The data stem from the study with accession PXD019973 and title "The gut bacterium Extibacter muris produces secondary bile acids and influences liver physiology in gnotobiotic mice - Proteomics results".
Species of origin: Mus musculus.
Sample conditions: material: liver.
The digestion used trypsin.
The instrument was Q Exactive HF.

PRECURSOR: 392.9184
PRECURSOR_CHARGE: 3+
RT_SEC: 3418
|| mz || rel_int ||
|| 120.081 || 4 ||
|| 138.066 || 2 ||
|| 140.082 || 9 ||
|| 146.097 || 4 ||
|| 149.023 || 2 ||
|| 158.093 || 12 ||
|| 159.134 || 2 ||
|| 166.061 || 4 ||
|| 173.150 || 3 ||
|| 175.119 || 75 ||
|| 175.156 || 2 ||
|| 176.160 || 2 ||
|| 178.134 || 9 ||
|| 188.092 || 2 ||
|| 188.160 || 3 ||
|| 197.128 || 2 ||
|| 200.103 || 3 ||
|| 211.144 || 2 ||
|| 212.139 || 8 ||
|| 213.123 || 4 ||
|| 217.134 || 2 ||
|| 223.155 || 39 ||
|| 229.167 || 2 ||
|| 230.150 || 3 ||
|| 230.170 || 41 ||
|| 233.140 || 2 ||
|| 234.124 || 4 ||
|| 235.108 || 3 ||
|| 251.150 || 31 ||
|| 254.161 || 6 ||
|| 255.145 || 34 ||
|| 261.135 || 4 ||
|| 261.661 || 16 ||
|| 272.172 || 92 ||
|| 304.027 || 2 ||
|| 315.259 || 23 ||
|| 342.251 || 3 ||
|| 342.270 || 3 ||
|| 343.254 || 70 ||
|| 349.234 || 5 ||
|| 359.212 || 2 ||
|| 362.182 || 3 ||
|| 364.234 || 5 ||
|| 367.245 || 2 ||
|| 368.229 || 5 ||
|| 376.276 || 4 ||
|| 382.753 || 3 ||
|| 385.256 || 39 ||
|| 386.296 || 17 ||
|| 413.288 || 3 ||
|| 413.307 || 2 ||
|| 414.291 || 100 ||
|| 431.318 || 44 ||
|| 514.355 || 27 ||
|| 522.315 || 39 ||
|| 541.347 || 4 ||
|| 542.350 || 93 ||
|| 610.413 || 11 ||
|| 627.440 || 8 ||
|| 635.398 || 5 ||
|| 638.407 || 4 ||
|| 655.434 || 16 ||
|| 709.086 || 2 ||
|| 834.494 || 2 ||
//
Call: [TMT6plex]-LAQIHIPR (secure, 99%)
Formula: C51[13C]4H94N15[15N]O12
Calculated monoisotopic mass: 1175.7342 Da
Backbone bonds with an ion: 7 of 7
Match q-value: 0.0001
Protein's organism: Mus musculus
Precursor neutral mass: 1175.733 Da
Stretches of unproven order: none
Explained peaks:
m/z 414.291: b2
m/z 542.350: b3
m/z 272.172: y2
m/z 175.119: y1
m/z 343.254: b1
m/z 230.170: tag ion
m/z 385.256: y3
m/z 223.155: internal-IH-CO
m/z 522.315: y4
m/z 255.145: y2-NH3
m/z 251.150: internal-IH
m/z 514.355: a3
m/z 315.259: a1
m/z 386.296: a2
m/z 261.661: y4^2
m/z 655.434: b4
m/z 158.093: y1-NH3
m/z 627.440: a4
m/z 254.161: y2-H2O
m/z 368.229: y3-NH3
m/z 364.234: internal-IHI
m/z 635.398: y5
m/z 638.407: b4-NH3
m/z 200.103: internal-AQ
m/z 834.494: y7
m/z 211.144: internal-IP
m/z 367.245: y3-H2O